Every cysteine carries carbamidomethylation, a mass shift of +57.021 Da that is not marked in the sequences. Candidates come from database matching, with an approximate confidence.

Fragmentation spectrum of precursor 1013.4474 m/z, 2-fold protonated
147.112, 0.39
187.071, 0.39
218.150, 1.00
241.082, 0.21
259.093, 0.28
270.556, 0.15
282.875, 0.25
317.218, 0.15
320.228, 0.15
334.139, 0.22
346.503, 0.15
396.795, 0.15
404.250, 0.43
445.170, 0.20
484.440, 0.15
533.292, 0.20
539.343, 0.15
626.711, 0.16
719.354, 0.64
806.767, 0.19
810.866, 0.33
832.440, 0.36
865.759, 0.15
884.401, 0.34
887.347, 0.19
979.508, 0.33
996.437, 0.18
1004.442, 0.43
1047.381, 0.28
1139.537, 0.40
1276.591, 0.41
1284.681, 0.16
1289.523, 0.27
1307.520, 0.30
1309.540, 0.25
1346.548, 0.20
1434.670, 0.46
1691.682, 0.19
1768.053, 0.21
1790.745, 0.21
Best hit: EEFGEGTHCFIGEESVAK 0.99
Error: +0.8 ppm | Explained intensity: 72% | Backbone bonds with an ion: 13 of 17 | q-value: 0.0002 | Protein match: Inositol-1-monophosphatase (LOC115570187, A0A671WEN1) | Taxon: Sparus aurata | Order taken from the database: G4-E5, G6-T7, G12-E13
Assigned peaks: 147.112 -> y1; 218.150 -> y2; 317.218 -> y3; 404.250 -> y4; 533.292 -> y5; 719.354 -> y7; 832.440 -> y8; 979.508 -> y9; 1139.537 -> y10; 1276.591 -> y11; 1434.670 -> y13; 810.866 -> y15 2+; 884.401 -> y16 2+; 259.093 -> b2; 887.347 -> b8; 1047.381 -> b9; 241.082 -> b2-H2O; 445.170 -> b4-H2O; 1289.523 -> b11-H2O; 1346.548 -> b12-H2O; 1004.442 -> p-H2O 2+; 187.071 -> int. GE; 334.139 -> int. EFG

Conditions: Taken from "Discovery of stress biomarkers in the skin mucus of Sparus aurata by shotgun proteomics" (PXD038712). The material is from Sparus aurata. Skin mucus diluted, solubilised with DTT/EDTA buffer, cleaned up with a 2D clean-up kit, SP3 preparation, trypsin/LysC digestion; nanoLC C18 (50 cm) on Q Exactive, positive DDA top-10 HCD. Sample details: material: skin mucus; treatment: hypoxia. The proteins had been digested by trypsin. Acquisition was done on Q Exactive.